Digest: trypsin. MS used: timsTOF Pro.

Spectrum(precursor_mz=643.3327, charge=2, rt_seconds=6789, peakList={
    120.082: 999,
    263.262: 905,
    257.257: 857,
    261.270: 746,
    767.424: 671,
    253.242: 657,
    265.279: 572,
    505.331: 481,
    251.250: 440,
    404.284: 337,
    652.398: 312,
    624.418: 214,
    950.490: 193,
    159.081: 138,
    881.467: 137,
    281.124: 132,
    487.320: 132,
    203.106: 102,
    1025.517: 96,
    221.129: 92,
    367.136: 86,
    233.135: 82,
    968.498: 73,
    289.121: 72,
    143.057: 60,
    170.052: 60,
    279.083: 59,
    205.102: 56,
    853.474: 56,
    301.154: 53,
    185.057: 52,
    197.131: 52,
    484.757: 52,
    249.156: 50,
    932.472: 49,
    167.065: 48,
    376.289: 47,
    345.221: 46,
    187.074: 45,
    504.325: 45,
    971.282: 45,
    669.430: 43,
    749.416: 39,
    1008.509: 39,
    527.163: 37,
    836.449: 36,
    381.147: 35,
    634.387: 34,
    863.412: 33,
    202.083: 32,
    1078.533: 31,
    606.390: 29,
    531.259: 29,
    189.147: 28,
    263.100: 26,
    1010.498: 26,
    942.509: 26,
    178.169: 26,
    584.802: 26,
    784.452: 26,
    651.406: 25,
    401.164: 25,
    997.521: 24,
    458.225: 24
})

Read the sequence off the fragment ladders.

The precursor appears at m/z 643.3327 with charge 2+; its neutral mass is 1284.651 Da.

b series, N-terminal end first, starting from the mass of a proton (1.007):
b1 404.284: +403.277 = V with the terminal +304.21
b2 505.331: +101.047 = T
b3 652.398: +147.067 = F
b4 767.424: +115.026 = D
b5 881.467: +114.043 = N
b6 968.498: +87.031 = S
b7 1025.517: +57.019 = G
Delta mass, final b ion to full peptide (MH+ minus water): 242.13 = possibly E + L/I (order not shown)

Combined: (tmtpro)-VTFDNSG(242.13 Da). These steps give only the mass of each gap.

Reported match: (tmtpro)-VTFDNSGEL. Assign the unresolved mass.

242.13: EL, 242.127 by calculation
The whole peptide comes to 1284.652 Da, against 1284.651 measured.

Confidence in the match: high
Assigned peaks:
- 404.284: b1+
- 505.331: b2+
- 652.398: b3+
- 767.424: b4+
- 881.467: b5+
- 968.498: b6+
- 1025.517: b7+
- 487.320: b2-H2O+
- 634.387: b3-H2O+
- 749.416: b4-H2O+
- 950.490: b6-H2O+
- 376.289: a1+
- 853.474: a5+
- 997.521: a7+
- 120.082: immonium F